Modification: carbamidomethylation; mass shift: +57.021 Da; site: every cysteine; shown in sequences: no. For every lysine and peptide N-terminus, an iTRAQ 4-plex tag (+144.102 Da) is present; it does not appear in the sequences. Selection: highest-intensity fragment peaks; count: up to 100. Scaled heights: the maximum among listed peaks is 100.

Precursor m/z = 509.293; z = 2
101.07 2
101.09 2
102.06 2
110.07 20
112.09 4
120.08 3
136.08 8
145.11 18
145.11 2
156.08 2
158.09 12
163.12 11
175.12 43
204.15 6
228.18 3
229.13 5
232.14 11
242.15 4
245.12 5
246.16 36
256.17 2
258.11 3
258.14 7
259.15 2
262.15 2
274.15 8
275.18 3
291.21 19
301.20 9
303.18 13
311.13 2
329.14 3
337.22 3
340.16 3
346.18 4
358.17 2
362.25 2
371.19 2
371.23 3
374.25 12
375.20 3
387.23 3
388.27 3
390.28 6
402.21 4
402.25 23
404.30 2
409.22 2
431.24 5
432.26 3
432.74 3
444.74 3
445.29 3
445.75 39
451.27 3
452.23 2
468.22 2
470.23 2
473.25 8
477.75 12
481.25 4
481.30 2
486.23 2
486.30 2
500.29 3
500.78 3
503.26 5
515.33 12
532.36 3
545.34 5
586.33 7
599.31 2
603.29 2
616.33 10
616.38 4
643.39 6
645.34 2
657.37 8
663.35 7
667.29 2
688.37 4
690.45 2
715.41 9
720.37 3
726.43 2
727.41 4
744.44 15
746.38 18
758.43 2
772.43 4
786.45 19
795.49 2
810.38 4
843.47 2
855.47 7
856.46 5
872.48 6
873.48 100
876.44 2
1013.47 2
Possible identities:
* SAVLQEAR: 99%
PTMs: only the fixed ones; Molecular formula: C40[13C]3H76N13[15N]O14; Monoisotopic mass: 1016.5736 Da; Matched intensity: 39%; Backbone bonds with an ion: 7 of 7; Order taken from the database: none
Fragment annotation: y1 (175.12), y2 (246.16), b3 (402.25), y7 (786.45), cleaved tag (145.11), a6 (744.44), b2 (303.18), a3 (374.25), y1-NH3 (158.09), b4 (515.33), b1 (232.14), y6 (715.41), a1 (204.15), b5 (643.39), y2-NH3 (229.13), y4 (503.26), Imm-R-NH3 (112.09), b6 (772.43), prec-H2O++ (500.29), prec-NH3++ (500.78), a2 (275.18), y3 (375.20), internal QEA (329.14), Imm-Q (101.07), y4-NH3 (486.23), internal QEA-H2O (311.13), internal LQE (371.19), y3-NH3 (358.17), y5-NH3 (599.31), Imm-E (102.06), b7 (843.47)

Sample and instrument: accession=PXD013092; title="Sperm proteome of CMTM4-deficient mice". The sample was sourced from Mus musculus. Sample details: material: sperm; itraq mix: Cmtm4 knockout and wild type. Peptides were generated by digestion with trypsin. Spectrometer: Q Exactive.